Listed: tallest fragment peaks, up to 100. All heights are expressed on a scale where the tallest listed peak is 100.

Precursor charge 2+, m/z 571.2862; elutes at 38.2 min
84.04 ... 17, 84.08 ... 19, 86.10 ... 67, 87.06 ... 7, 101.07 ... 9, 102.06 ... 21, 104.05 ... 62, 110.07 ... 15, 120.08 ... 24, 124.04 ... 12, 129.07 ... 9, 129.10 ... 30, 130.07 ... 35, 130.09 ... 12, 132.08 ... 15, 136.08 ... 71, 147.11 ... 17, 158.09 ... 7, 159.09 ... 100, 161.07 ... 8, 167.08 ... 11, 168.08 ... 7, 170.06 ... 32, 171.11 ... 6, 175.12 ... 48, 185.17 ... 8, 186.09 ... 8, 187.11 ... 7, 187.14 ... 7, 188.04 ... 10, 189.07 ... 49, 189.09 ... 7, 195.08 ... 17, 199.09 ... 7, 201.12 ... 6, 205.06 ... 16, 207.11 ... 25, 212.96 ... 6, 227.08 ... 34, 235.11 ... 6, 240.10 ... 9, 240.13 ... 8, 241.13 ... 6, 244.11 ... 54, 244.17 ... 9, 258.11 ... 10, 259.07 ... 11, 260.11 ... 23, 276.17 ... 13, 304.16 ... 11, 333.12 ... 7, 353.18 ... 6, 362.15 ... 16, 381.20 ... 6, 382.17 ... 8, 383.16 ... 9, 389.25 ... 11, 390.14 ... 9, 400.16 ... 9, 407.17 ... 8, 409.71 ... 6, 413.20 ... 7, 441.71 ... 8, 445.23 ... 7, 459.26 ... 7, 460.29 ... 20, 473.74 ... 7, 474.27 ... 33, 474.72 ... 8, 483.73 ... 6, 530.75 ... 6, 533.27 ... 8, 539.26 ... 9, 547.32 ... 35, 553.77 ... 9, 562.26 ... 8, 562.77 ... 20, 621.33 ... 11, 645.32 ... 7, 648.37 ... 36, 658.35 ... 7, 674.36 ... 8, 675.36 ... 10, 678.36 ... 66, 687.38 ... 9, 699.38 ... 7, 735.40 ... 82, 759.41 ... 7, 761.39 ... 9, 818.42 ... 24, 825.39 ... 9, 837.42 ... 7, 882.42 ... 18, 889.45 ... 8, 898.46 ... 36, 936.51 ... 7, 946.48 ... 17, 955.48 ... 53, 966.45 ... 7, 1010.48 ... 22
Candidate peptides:
  WGYSTSAITR, 0.99
Chemical formula: C51H76N14O16; Precursor error: +1.3 ppm; Cleavages seen: 9 of 9; Precursor neutral mass: 1140.558 Da; Order not shown by the fragments: none
Marked peaks: 86.10 [imm(L/I)], 136.08 [imm(Y)], 158.09 [y1-NH3], 159.09 [imm(W)], 175.12 [y1], 244.11 [b2], 276.17 [y2], 389.25 [y3], 407.17 [b3], 460.29 [y4], 547.32 [y5], 562.77 [precursor-NH3++], 648.37 [y6], 735.40 [y7], 898.46 [y8], 955.48 [y9]
Likely also present: MGAGM[+15.9949]GFGLER/2 at m/z 571.26, with 189.07 [b2], 260.11 [b3], 304.16 [y2], 474.27 [y4], 621.33 [y5], 678.36 [y6], 825.39 [y7], 882.42 [y8]

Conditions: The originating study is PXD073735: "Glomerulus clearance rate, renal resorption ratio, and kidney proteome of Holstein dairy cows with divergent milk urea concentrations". Organism(s): Bos taurus. The sample: strain: German Holstein; material: kidney cortex and medulla; medium: total mixed ration, 15% crude protein. Protein cleavage by trypsin. The peptides were measured on Q Exactive HF.